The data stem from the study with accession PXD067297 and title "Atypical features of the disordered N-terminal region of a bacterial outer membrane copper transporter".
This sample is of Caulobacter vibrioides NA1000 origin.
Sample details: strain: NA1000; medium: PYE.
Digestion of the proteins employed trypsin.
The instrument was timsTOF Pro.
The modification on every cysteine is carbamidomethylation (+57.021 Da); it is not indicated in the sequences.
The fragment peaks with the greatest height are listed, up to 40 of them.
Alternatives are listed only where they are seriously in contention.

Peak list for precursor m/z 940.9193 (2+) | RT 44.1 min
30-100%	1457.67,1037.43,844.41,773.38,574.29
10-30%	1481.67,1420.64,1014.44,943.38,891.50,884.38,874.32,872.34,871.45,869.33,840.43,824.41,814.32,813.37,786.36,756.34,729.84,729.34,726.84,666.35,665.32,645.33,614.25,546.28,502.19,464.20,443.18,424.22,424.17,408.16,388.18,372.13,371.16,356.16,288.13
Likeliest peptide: SSGSAALAQAPASDGWEEF
Assignment confidence: probable, 90%
Modifications: none | Calculated mass: 1879.8224 Da | Mass error: +0.9 ppm | Share of listed intensity explained: 47% | Backbone bonds with an ion: 7 of 18 | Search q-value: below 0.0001 | Taxon: Caulobacter vibrioides | Order not fixed by the main ion series: S1-A6, P11-A12, S13-W16, E17-F19
Peak annotations: 424.17 y3, 869.33 y7, 1037.43 y9, 1420.64 y13, 574.29 b7, 645.33 b8, 773.38 b9, 844.41 b10, 1457.67 b16, 443.18 b6-H2O, 756.34 b9-NH3, 502.19 int GWEE